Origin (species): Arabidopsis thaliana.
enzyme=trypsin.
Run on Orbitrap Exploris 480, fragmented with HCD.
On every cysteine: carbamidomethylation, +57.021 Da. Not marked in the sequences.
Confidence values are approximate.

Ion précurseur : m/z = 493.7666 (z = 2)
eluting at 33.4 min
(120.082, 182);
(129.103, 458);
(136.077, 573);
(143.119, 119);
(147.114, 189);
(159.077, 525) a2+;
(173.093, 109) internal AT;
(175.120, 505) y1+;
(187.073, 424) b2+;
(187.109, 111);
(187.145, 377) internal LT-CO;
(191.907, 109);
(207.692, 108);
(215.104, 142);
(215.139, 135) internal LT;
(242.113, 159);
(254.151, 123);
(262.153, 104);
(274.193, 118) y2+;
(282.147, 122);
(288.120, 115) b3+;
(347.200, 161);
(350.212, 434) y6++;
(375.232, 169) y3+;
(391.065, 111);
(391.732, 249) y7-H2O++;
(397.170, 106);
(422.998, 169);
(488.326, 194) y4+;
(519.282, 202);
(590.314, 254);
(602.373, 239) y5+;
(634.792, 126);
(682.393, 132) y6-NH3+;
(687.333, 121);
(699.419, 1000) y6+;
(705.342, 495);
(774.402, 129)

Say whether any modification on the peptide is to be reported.
No modifications to list.

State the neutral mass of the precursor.
Using (m/z − 1.00728) × 2, the mass is 985.519 Da.

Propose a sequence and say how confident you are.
{"DATPNLTVR": "99%"}

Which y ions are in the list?
y1, y2, y3, y4, y5 and y6.

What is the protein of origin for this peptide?
Peroxidase 3 (PER3, O23044), residues 89 to 97; number of other genes with the same peptide: 2.

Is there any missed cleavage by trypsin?
No, none.